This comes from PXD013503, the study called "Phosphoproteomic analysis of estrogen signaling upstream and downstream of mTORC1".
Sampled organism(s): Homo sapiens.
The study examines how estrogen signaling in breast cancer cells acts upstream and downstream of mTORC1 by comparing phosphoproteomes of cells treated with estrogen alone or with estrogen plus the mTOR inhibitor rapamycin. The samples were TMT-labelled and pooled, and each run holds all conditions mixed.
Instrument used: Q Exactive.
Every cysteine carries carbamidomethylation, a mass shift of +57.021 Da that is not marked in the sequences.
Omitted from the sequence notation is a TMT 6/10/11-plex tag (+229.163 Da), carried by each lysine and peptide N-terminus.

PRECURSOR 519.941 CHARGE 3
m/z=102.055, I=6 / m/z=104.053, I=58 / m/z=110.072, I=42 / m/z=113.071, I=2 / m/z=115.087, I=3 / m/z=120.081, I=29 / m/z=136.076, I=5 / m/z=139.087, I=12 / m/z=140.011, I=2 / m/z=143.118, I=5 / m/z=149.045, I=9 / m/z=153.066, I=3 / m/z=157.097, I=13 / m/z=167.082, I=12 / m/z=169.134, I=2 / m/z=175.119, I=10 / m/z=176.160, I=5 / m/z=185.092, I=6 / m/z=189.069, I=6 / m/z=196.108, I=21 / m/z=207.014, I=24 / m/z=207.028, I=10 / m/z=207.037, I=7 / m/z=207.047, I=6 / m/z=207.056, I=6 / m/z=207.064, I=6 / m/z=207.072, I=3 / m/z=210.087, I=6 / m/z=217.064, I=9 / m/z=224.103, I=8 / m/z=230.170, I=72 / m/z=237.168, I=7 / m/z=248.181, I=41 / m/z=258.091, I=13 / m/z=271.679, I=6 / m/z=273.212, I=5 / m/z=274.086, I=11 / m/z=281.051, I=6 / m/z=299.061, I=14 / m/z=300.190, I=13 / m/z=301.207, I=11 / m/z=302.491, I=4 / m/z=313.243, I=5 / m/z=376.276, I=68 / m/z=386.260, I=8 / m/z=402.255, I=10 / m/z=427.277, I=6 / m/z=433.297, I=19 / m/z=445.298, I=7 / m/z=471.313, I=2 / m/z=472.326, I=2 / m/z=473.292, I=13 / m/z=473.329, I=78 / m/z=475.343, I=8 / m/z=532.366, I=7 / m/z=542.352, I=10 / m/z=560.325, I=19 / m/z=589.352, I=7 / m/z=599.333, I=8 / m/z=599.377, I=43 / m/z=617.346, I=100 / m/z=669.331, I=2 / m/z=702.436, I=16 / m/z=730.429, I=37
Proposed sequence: ATASGIMGS[+79.9663]PK - firm
Molecular formula: C58[13C]8H115N14[15N]2O22PS
Monoisotopic mass: 1556.8039 Da
Explained intensity: 59%
Bonds covered: 8 of 10
Source protein: Protein MCM10 homolog (MCM10, Q7L590)
Protein positions: 540-550
Taxon: Homo sapiens
Residues the ladder does not order: M7-S9
Assignments: y1+ (376.28), y2+ (473.33), y2++ (237.17), b1+ (301.21), b2+ (402.26), b3+ (473.29), b4+ (560.33), b5+ (617.35), b6+ (730.43), y3-H3PO4+ (542.35), y3-H3PO4++ (271.68), y4-H3PO4+ (599.38), y4-H3PO4++ (300.19), b5-H2O+ (599.33), a1+ (273.21), a3+ (445.30), a5+ (589.35), a6+ (702.44), int. MG (189.07), M immonium (104.05), intact tag (230.17)